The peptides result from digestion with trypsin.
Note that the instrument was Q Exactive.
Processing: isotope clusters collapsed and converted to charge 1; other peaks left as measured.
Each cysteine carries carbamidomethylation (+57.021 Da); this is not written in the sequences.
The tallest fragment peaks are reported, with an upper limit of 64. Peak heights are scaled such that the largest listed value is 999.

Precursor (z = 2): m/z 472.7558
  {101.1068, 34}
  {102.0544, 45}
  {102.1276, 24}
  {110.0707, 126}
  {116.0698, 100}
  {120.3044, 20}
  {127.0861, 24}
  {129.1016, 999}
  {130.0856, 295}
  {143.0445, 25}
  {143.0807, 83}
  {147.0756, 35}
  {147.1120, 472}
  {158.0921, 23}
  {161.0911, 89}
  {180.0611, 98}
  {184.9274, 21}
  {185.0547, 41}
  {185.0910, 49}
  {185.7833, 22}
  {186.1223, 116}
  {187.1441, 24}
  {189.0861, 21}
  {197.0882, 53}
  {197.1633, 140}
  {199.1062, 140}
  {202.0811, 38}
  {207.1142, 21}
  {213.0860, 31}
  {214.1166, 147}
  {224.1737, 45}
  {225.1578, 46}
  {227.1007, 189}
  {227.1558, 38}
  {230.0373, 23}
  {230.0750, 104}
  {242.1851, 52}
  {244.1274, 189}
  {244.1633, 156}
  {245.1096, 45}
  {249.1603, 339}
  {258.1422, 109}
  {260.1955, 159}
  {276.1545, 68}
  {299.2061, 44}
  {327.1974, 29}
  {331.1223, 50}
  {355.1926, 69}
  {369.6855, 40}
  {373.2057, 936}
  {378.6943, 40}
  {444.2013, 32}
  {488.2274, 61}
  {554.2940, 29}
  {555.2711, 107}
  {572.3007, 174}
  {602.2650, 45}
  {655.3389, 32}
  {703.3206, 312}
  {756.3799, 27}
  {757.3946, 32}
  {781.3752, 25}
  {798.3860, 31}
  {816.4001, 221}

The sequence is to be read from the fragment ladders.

Precursor m/z = 472.7558, charge = 2+, neutral mass = 943.497 Da.

Reading from the C-terminal end, the y series starts at water plus a proton (19.018):
y1 147.1120: +128.0942 = K
y2 244.1633: +97.0513 = P
y3 373.2057: +129.0424 = a mass that would fit E
y4 488.2274: +115.0217 = D
y6 703.3206: +215.0932 = a gap, perhaps N + T, or Q + S
y7 816.4001: +113.0795 = L/I
What remains between the final y ion and the whole peptide (MH+)? 128.10 = K

b series (read from the N-terminus; start 1.007, a proton):
b2 242.1851: +241.1778 = a gap, perhaps K + L/I
b ion 572.3007: +330.1156 = a gap that this step does not resolve
b ion 798.3860: +226.0853 = a gap, perhaps E + P
MH+ minus water minus the last b ion: 128.11 = K

These singly charged ions give only part of the sequence: KL<gap 215.0932>D<gap 129.0424>PK. L stands for leucine or isoleucine, which have the same mass.

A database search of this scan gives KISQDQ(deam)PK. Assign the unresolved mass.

- SQ: calculated 215.091, observed 215.0932
- Q(deam): calculated 129.043, observed 129.0424
Its calculated mass is 943.497 Da, and the precursor gives 943.497.

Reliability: 99%
Fragment ions: {"129.10": "y1-H2O", "373.21": "y3", "147.11": "y1", "703.32": "y6", "130.09": "y1-NH3", "816.40": "y7", "227.10": "int(Q(deam)P)", "572.30": "b5", "244.16": "y2", "199.11": "int(Q(deam)P-CO)", "555.27": "b5-NH3", "355.19": "y3-H2O", "488.23": "y4", "242.19": "b2", "331.12": "int(SQD)", "225.16": "b2-NH3", "224.17": "b2-H2O", "101.11": "a1", "798.39": "b7", "554.29": "b5-H2O", "781.38": "b7-NH3"}